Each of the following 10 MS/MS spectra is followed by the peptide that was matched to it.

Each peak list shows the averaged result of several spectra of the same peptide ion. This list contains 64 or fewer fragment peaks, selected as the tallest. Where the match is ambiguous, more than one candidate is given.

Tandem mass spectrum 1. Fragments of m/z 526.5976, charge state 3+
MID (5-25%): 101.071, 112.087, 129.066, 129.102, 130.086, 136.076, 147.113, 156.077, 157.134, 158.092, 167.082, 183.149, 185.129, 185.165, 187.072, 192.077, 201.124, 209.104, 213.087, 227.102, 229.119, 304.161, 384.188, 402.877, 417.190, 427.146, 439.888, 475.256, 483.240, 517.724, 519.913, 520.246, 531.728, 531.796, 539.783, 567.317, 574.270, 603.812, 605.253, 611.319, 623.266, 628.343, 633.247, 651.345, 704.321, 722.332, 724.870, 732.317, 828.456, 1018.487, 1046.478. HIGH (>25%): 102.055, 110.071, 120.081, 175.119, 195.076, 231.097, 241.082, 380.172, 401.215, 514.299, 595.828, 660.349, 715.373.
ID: EEEGALVISNLPER plus a sodium ion in place of a proton (+21.982 Da), site not determined
Confidence: 0.99
Protein's organism: Escherichia coli
Peak identities:
y1 +R: 175.119
y2 +E: 304.161
y3 +P: 401.215
y4 +L: 514.299
y5 +N: 628.343
y6 +S: 715.373
y7 +I: 828.456
y12^2: 660.349
y13^2 +E: 724.870
y1-NH3: 158.092
y3-NH3: 384.188
y5-NH3: 611.319
y12-H2O^2: 651.345
b2-H2O: 241.082
b6-H2O: 633.247
b7-H2O: 732.317
b10-H2O: 1046.478
a1: 102.055
a2: 231.097
int GA-CO: 101.071
int GA: 129.066
int AL-CO: 157.134
int AL: 185.129
int IS: 201.124
int PE: 227.102
imm. R-NH3: 112.087

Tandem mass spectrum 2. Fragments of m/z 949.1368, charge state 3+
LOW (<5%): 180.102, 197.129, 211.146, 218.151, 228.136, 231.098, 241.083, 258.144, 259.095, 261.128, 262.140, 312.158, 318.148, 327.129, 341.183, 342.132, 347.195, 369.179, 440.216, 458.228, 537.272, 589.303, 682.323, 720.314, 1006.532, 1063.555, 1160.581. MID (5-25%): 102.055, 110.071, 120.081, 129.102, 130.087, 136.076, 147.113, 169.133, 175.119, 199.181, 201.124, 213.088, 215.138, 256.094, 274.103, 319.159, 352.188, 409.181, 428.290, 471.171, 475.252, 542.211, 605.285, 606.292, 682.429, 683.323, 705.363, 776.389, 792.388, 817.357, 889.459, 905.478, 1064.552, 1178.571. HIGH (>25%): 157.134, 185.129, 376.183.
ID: GIDM[Oxidation]LDAPVSGGEPKAIDGTLSVMVGGDK
Confidence: 0.90
Chemical formula: C120H201N31O44S2
Protein's organism: Escherichia coli
Peak identities:
y1 +K: 147.113
y2 +D: 262.140
y3 +G: 319.159
y4 +G: 376.183
y5 +V: 475.252
y6 +M: 606.292
y7 +V: 705.363
y8 +S: 792.388
y9 +L: 905.478
y10 +T: 1006.532
y11 +G: 1063.555
y12 +D: 1178.571
y1-H2O: 129.102
y1-NH3: 130.087
y5-NH3: 458.228
b4-CH4SO: 369.179
a3: 258.144
int DGT-H2O: 256.094
int DGT: 274.103
int SVM: 318.148
int PVSG: 341.183
imm. E: 102.055
y11 13C: 1064.552

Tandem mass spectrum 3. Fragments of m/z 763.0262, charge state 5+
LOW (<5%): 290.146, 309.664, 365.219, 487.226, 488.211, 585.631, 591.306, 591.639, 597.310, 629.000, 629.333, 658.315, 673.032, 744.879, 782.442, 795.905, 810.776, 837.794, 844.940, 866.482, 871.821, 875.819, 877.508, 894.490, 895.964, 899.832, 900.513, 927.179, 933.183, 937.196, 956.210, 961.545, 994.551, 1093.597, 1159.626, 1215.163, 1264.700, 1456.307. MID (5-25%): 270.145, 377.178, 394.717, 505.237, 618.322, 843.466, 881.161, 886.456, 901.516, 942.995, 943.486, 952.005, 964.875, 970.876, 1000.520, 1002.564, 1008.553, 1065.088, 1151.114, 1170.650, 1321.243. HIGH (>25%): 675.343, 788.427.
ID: WGASDVHFVRPVHTVTLLLGDKVIPATILGIQSDR
Confidence: 0.99
Chemical formula: C174H280N48O48
Protein's organism: Escherichia coli
Peak identities:
y2 +DR: 290.146
y3 +S: 377.178
y4 +Q: 505.237
y5 +I: 618.322
y5^2: 309.664
y6 +G: 675.343
y7 +L: 788.427
y7^2: 394.717
y8 +I: 901.516
y9 +T: 1002.564
y11 +PA: 1170.650
b13^2: 744.879
b15^2 +TV: 844.940
b16^3 +T: 597.310
b17^2 +L: 952.005
b18^2 +L: 1008.553
b19^2 +L: 1065.088
b20^2 +G: 1093.597
b21^2 +D: 1151.114
b22^2 +K: 1215.163
b23^2 +V: 1264.700
b23^3: 843.466
b24^2 +I: 1321.243
b24^3: 881.161
b26^3 +PA: 937.196
b27^3 +T: 970.876
y4-H2O: 487.226
y4-NH3: 488.211
y6-NH3: 658.315
b16-H2O^2: 886.456
b17-H2O^2: 942.995
b17-NH3^2: 943.486
int PAT: 270.145

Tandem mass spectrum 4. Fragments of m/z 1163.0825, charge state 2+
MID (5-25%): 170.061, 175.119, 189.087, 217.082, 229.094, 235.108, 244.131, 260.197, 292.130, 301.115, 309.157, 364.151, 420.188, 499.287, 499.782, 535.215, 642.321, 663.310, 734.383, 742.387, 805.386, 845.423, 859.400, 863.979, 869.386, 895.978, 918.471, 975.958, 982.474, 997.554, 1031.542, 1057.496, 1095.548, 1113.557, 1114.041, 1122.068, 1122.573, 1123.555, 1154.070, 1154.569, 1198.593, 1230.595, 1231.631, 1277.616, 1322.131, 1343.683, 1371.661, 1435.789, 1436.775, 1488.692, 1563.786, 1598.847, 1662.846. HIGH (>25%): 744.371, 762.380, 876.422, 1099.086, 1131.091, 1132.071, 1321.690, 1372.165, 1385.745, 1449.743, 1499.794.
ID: YAGQDKVNPGSIILSAEM[Oxidation]M[Oxidation]LR
Confidence: 0.99
Chemical formula: C99H165N27O33S2
Protein's organism: Escherichia coli
Peak identities:
y1 +R: 175.119
y7: 869.386
y8 +L: 982.474
y9 +I: 1095.548
y13: 1449.743
y14 +N: 1563.786
y15 +V: 1662.846
y16^2 +K: 895.978
b2 +YA: 235.108
b3 +G: 292.130
b4 +Q: 420.188
b5 +D: 535.215
b6 +K: 663.310
b7 +V: 762.380
b8 +N: 876.422
y7-CH4SO: 805.386
y8-CH4SO: 918.471
y9-CH4SO: 1031.542
y13-CH4SO: 1385.745
y14-CH4SO: 1499.794
y15-CH4SO: 1598.847
y16-CH4SO^2: 863.979
b7-H2O: 744.371
b8-NH3: 859.400
a7: 734.383
precursor-CH4SO^2: 1131.091
precursor-H2O^2: 1154.070
precursor-NH3^2: 1154.569
int GQD: 301.115

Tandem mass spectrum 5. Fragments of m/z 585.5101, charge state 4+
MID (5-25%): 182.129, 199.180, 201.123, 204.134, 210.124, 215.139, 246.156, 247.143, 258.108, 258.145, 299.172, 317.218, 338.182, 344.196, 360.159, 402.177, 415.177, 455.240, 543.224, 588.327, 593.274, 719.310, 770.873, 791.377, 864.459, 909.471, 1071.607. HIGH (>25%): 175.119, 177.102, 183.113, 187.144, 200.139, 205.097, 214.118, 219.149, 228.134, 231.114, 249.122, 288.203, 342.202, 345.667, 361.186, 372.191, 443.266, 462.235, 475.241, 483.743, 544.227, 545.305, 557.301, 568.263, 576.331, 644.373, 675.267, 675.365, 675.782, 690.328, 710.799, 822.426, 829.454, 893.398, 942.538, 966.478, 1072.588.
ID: YTHFDAGTHGFN[Deamidated]AQTPMWEK
Confidence: 0.90
Chemical formula: C106H143N27O32S
Protein's organism: Escherichia coli
Peak identities:
y3 +WEK: 462.235
y4 +M: 593.274
y5 +P: 690.328
y5^2: 345.667
y6 +T: 791.377
b3 +YTH: 402.177
b13^2: 710.799
y2-H2O: 258.145

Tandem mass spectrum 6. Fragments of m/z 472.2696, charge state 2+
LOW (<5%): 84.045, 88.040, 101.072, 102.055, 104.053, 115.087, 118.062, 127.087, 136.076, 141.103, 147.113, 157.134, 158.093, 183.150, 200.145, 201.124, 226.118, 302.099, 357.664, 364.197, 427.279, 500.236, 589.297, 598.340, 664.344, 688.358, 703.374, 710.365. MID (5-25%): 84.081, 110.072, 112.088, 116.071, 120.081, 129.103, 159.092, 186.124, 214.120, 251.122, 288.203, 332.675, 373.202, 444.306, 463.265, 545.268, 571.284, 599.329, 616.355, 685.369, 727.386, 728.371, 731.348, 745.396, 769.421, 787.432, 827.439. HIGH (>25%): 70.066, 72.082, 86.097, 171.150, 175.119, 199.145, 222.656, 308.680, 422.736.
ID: VVEGDLRR
Confidence: 0.99
Chemical formula: C39H70N14O13
Protein's organism: Escherichia coli
Peak identities:
y1 +R: 175.119
y3 +LR: 444.306
y5 +GD: 616.355
y5^2: 308.680
y6 +E: 745.396
y6^2: 373.202
y7^2 +V: 422.736
b2 +VV: 199.145
b5 +EGD: 500.236
b7 +LR: 769.421
y1-NH3: 158.093
y3-NH3: 427.279
y5-H2O: 598.340
y5-NH3: 599.329
y6-H2O: 727.386
y6-NH3: 728.371
y6-H2O^2: 364.197
y7-NH3: 827.439
a2: 171.150
precursor-H2O^2: 463.265
int EGD: 302.099
imm. V: 72.082
imm. E-H2O: 84.045
imm. L/I: 86.097
imm. D: 88.040
imm. E: 102.055
imm. R-NH3: 112.088
b2 13C: 200.145

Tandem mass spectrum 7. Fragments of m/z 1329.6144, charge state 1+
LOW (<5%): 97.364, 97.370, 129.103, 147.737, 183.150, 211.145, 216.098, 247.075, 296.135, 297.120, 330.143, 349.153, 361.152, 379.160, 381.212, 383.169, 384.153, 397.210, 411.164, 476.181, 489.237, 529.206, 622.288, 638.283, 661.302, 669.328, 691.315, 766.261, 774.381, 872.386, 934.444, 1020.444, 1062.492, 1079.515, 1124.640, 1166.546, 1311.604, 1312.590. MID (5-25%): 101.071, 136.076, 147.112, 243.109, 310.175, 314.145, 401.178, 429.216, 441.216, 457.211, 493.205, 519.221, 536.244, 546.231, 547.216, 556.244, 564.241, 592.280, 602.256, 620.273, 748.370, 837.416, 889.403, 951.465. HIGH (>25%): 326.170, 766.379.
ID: YSQNAPLDMYK
Confidence: 0.99
Chemical formula: C59H88N14O19S
Protein's organism: Escherichia coli
Peak identities:
y1 +K: 147.112
y2 +Y: 310.175
y3 +M: 441.216
y4 +D: 556.244
y5 +L: 669.328
y6 +P: 766.379
y7 +A: 837.416
y8 +N: 951.465
y9 +Q: 1079.515
y10 +S: 1166.546
b3 +YSQ: 379.160
b4 +N: 493.205
b5 +A: 564.241
b7 +PL: 774.381
b8 +D: 889.403
b9 +M: 1020.444
y1-H2O: 129.103
y6-H2O: 748.370
y9-NH3: 1062.492
b5-H2O: 546.231
b5-NH3: 547.216
b8-NH3: 872.386
a5: 536.244
precursor-H2O: 1311.604
precursor-NH3: 1312.590
int PL-CO: 183.150
int PL: 211.145
int SQ: 216.098
int QN: 243.109
int DM: 247.075
int QNA: 314.145
int PLD: 326.170
int SQN: 330.143
int APLD: 397.210
int SQNA: 401.178
int PLDM: 457.211
int PLDMY: 620.273
imm. Q: 101.071
imm. Y: 136.076

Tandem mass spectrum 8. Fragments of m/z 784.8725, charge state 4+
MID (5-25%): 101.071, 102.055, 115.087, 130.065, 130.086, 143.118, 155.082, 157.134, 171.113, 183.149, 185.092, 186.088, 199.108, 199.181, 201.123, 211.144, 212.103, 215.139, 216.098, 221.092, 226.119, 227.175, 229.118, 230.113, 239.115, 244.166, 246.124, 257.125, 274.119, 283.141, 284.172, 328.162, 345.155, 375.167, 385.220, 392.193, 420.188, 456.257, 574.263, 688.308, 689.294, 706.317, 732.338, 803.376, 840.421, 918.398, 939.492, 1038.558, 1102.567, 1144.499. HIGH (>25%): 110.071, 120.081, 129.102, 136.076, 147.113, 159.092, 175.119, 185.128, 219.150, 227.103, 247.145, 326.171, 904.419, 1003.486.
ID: YGAGAATNPDPEVFSWAATQVVTAM[Oxidation]EATHK
Confidence: 0.90
Chemical formula: C138H206N36O46S
Protein's organism: Escherichia coli
Peak identities:
y1 +K: 147.113
y2 +H: 284.172
y3 +T: 385.220
y4 +A: 456.257
y6 +M[Oxidation]E: 732.338
y8 +TA: 904.419
y9 +V: 1003.486
y10 +V: 1102.567
b2 +YG: 221.092
b5 +AGA: 420.188
b8 +ATN: 706.317
b9 +P: 803.376
b10 +D: 918.398
b12 +PE: 1144.499
y1-H2O: 129.102
y1-NH3: 130.086
y8-CH4SO: 840.421
y9-CH4SO: 939.492
y10-CH4SO: 1038.558
b3-H2O: 274.119
b7-H2O: 574.263
b8-H2O: 688.308
b8-NH3: 689.294
a5: 392.193
int GAG: 186.088
int PE-CO: 199.108
int VT: 201.123
int NP: 212.103
int TN: 216.098
int VF-CO: 219.150
int PE: 227.103
int EV: 229.118
int TQ: 230.113
int TH: 239.115
int VF: 247.145
int GAGA: 257.125
int PEV: 326.171
int SWA: 345.155
imm. Q: 101.071
imm. E: 102.055
imm. H: 110.071
imm. F: 120.081
imm. Y: 136.076
imm. W: 159.092

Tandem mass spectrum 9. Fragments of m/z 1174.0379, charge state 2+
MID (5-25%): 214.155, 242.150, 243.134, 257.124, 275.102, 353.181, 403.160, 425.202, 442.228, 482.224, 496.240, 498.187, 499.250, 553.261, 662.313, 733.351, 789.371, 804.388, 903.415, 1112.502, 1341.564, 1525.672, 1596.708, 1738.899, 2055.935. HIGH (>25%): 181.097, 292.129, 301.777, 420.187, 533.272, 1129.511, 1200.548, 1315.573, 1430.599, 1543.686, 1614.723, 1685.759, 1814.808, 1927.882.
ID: YQQLEAALDDAPENREEAVDA
Confidence: 0.99
Chemical formula: C98H151N27O40
Protein's organism: Escherichia coli
Peak identities:
y7: 789.371
y8 +N: 903.415
y10 +PE: 1129.511
y11 +A: 1200.548
y13 +DD: 1430.599
y14 +L: 1543.686
y15 +A: 1614.723
y16 +A: 1685.759
y17 +E: 1814.808
y18 +L: 1927.882
y19 +Q: 2055.935
b2 +YQ: 292.129
b3 +Q: 420.187
b4 +L: 533.272
b5 +E: 662.313
b6 +A: 733.351
b7 +A: 804.388
y14-H2O: 1525.672
y15-H2O: 1596.708
b2-NH3: 275.102
b3-NH3: 403.160
int QL-CO: 214.155
int QL: 242.150
int LE: 243.134
int QQ: 257.124
int QLEA: 442.228
int QQLE: 499.250

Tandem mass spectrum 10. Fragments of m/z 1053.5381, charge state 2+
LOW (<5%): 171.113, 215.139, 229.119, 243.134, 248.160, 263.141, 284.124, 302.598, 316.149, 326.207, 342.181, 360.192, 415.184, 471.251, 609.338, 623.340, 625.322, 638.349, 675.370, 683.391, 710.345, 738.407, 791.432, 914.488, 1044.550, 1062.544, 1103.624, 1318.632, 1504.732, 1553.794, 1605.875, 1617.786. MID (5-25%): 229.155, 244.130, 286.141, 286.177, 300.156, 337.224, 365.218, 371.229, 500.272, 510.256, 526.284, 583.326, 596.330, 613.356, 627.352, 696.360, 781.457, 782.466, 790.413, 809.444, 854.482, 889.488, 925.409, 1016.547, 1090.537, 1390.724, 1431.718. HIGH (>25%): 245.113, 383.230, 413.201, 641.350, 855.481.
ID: YDREILNWPMIGEQLTK
Confidence: 0.90
Chemical formula: C95H148N24O28S
Peak identities:
y2 +TK: 248.160
y6: 675.370
y9 +PMI: 1016.547
y15^2: 914.488
b6: 790.413
b8 +NW: 1090.537
b10 +PM: 1318.632
b11 +I: 1431.718
b13 +GE: 1617.786
a8: 1062.544
precursor-H2O^2: 1044.550

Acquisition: The sample comes from Escherichia coli. Fragmentation technique: HCD.